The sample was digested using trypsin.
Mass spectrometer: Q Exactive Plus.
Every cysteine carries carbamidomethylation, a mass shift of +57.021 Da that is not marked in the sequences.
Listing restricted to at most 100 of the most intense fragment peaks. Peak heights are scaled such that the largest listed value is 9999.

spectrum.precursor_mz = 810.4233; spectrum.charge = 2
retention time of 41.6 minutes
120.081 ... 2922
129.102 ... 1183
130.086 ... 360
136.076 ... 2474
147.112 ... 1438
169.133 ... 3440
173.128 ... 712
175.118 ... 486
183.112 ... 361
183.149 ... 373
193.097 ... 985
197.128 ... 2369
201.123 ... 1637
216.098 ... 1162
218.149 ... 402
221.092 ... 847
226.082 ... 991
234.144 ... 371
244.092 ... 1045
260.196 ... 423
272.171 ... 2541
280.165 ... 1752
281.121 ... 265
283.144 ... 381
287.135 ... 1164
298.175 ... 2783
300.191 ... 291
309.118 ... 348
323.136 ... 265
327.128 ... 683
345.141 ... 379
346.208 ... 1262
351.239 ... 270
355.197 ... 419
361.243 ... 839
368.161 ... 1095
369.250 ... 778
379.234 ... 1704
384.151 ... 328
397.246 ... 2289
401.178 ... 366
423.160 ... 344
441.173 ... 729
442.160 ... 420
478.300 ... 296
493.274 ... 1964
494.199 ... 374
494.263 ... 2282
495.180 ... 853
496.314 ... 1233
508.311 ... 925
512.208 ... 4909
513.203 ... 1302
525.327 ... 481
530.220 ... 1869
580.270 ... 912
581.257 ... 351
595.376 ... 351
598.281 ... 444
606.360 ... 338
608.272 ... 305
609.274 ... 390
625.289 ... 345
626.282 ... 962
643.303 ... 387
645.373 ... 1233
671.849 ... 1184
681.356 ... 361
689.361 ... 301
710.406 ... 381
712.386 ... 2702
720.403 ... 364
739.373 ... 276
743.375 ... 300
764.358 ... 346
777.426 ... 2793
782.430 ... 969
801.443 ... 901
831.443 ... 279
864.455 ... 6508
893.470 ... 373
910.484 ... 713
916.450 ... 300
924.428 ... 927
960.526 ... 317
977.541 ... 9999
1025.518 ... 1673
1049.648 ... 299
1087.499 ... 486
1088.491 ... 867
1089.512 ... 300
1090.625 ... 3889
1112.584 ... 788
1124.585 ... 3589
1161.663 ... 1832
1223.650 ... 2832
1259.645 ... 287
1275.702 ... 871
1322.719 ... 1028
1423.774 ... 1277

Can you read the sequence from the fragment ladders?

The precursor at m/z 810.4233, charge 2+, has a neutral mass of 1618.832 Da.

y series, read from the C-terminus, beginning at water plus a proton (19.018):
y1 147.112: +128.094 = K
y2 218.149: +71.037 = A
y? 346.208: +128.059 = a gap that could be Q, or A + G
y? 493.274: +147.066 = F
y? 606.360: +113.086 = L/I
y? 720.403: +114.043 = N
y? 777.426: +57.023 = G
y? 864.455: +87.029 = S
y? 977.541: +113.086 = L/I
y? 1090.625: +113.084 = L/I
y? 1161.663: +71.038 = A
y? 1275.702: +114.039 = N
From the final y ion to the whole peptide (MH+): 344.14 = an unresolved gap

The b series is read from the N-terminus and starts from a proton (1.007):
b2 244.092: +243.085 = a gap that could be D + Q, or E + N, or G + W
b3 345.141: +101.049 = T
b5 530.220: +185.079 = a gap that could be A + N, or G + Q
b6 643.303: +113.083 = L/I

These steps get as far as [243.085 Da]TNALLSGNLF[128.059 Da]AK, leaving the gaps open. I and L are not distinguished.

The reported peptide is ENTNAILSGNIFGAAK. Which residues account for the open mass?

243.085 Da is EN, whose residues add up to 243.086.
128.059 Da is GA, whose residues add up to 128.059.
The whole peptide comes to 1618.831 Da, against 1618.832 measured.

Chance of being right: 99%
Identified fragments: y1 +K at 147.11, y2 +A at 218.15, y4 +GA at 346.21, y5 +F at 493.27, y6 +I at 606.36, y7 +N at 720.40, y8 +G at 777.43, y9 +S at 864.46, y10 +L at 977.54, y11 +I at 1090.63, y12 +A at 1161.66, y13 +N at 1275.70, b2 +EN at 244.09, b3 +T at 345.14, b5 +NA at 530.22, b6 +I at 643.30, y1-H2O at 129.10, y1-NH3 at 130.09, y2-NH3 at 201.12, b2-H2O at 226.08, b3-H2O at 327.13, b4-H2O at 441.17, b4-NH3 at 442.16, b5-H2O at 512.21, b6-H2O at 625.29, b6-NH3 at 626.28, a2 at 216.10, int(TNA) at 287.14, int(NTNA) at 401.18, imm(F) at 120.08